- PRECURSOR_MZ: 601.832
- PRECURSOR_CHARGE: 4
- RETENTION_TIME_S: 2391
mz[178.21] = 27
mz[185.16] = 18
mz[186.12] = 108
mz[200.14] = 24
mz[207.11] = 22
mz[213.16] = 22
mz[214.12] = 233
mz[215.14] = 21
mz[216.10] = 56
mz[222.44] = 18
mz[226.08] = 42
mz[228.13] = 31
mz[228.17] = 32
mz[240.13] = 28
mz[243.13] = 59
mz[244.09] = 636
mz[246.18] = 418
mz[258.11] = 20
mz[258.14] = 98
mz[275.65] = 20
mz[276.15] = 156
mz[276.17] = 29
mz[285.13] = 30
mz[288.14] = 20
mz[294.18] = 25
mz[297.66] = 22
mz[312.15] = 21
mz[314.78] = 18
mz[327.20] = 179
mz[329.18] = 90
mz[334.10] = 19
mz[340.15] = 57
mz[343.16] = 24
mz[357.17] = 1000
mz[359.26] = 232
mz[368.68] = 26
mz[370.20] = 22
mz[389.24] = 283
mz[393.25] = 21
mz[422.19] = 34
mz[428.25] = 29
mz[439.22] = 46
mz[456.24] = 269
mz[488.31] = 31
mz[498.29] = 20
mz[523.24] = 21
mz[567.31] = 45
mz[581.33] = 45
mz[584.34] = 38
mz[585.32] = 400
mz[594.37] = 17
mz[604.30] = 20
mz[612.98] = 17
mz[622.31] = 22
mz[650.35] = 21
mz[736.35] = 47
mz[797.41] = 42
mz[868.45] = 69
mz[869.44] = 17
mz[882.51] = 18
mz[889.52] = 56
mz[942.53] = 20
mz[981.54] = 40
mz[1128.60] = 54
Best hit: FHHTVNLSVLKFLAFEQVFK
Est. probability: 90%
Runners-up: n/a
Share of listed intensity explained: 9%; Source protein: Glutamate dehydrogenase (Fjoh_0708, A5FM33); Observed mass: 2403.299 Da; Stretches of unproven order: F1-H2, L7-K11, E16-Q17, F19-K20
Annotation:
294.18: y2
393.25: y3
650.35: y5
797.41: y6
868.45: y7
981.54: y8
1128.60: y9
285.13: b2
422.19: b3
523.24: b4
622.31: b5
736.35: b6
368.68: b6^2
276.17: y2-18
604.30: b5-18

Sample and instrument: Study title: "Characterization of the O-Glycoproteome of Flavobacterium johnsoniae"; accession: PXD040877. Species sampled: Flavobacterium johnsoniae UW101. Experimental condition: strain: UW101; material: soluble fraction; extract: SDS-PAGE gel bands, trypsin digest. The peptides result from digestion with trypsin. Recorded on Orbitrap Fusion Lumos.